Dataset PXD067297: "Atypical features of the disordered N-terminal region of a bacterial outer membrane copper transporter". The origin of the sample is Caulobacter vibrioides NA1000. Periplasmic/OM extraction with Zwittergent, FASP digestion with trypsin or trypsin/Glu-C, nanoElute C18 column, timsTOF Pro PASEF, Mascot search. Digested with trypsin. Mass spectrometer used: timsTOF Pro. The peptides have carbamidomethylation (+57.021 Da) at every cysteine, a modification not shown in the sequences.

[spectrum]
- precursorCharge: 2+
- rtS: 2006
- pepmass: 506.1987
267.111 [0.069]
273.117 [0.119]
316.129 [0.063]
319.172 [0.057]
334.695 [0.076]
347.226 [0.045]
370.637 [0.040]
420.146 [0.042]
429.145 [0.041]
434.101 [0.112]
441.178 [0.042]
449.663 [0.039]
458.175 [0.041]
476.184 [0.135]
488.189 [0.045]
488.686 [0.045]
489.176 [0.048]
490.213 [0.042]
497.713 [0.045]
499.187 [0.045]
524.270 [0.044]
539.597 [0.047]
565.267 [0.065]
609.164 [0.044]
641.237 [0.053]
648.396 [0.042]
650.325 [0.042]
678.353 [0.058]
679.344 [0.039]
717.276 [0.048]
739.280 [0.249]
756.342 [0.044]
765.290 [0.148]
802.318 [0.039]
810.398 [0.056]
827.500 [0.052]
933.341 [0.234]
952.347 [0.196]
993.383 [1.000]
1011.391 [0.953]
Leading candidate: MYEFLDR with a calcium ion in place of two protons (+37.947 Da) (unlocalised) - 0.35 / something unlisted - 0.65
Peak annotations: 717.276 y5 | 609.164 b4 | 273.117 y2-NH3 | 267.111 a2 | 434.101 a3 | 1011.391 p